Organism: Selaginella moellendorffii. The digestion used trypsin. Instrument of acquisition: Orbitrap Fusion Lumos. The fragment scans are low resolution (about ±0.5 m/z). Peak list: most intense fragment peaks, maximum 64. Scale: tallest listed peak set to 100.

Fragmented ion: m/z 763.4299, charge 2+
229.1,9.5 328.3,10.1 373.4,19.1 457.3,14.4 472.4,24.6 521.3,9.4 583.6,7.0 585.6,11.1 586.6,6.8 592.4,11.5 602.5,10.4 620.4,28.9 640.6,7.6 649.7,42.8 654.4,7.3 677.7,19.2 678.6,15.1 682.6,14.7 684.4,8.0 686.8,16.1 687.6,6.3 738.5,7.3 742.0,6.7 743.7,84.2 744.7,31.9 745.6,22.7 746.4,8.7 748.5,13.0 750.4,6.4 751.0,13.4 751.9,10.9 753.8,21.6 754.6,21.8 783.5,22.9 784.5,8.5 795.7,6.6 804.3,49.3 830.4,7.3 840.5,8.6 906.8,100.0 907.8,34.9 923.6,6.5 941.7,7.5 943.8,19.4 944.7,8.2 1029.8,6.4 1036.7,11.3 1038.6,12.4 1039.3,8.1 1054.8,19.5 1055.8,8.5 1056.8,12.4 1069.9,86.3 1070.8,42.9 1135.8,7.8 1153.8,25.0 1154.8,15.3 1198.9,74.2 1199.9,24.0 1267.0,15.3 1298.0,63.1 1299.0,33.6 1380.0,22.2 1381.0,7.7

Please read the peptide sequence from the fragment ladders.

Neutral precursor mass: 1524.845 Da, from m/z 763.4299 at charge 2+.

From the C-terminus, the y series, with water plus one proton (19.018) as its origin:
y? 373.4: +354.4 = a gap, not read here
y? 472.4: +99.0 = V
y? 585.6: +113.2 = L/I
y? 686.8: +101.2 = T
y? 743.7: +56.9 = G
y? 906.8: +163.1 = Y
y? 1069.9: +163.1 = Y
y? 1198.9: +129.0 = E
y? 1298.0: +99.1 = V
End of the y ladder to MH+: 227.9 = a gap that fits D + L/I, or E + V, or M + P, or N + N (order open)

b series | from N-terminus | start H+ (1.007):
b2 229.1: +228.1 = a gap that fits D + L/I, or E + V, or M + P, or N + N (order open)
b3 328.3: +99.2 = V
b4 457.3: +129.0 = E
b5 620.4: +163.1 = Y
b6 783.5: +163.1 = Y
b7 840.5: +57.0 = G
b8 941.7: +101.2 = T
b9 1054.8: +113.1 = L/I
b10 1153.8: +99.0 = V
b11 1267.0: +113.2 = L/I
b12 1380.0: +113.0 = L/I
From the last b ion up to MH+ less water: 127.8 = K/Q

Result: <228.1>VEYYGTLVLL(K/Q), incomplete where a mass is shown. I and L are not distinguished.

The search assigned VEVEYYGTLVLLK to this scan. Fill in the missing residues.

The gap of 228.1 is VE, calculated 228.111.
The whole peptide comes to 1524.844 Da, against 1524.845 measured.

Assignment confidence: 99%
Peak labels: [(906.8, "y8"), (1069.9, "y9"), (743.7, "y7"), (1198.9, "y10"), (1298.0, "y11"), (1070.8, "y9 M+1"), (649.7, "y11++"), (907.8, "y8 M+1"), (1299.0, "y11 M+1"), (744.7, "y7 M+1"), (620.4, "b5"), (1153.8, "b10"), (472.4, "y4"), (1199.9, "y10 M+1"), (783.5, "b6"), (1380.0, "b12"), (754.6, "prec-H2O++"), (1054.8, "b9"), (373.4, "y3"), (686.8, "y6"), (1267.0, "b11"), (1154.8, "b10 M+1"), (457.3, "b4"), (1036.7, "b9-H2O"), (585.6, "y5"), (602.5, "b5-H2O"), (328.3, "b3"), (229.1, "b2"), (840.5, "b7"), (784.5, "b6 M+1"), (1055.8, "b9 M+1"), (1135.8, "b10-H2O"), (1381.0, "b12 M+1"), (640.6, "y11-H2O++"), (941.7, "b8"), (923.6, "b8-H2O"), (687.6, "y6 M+1")]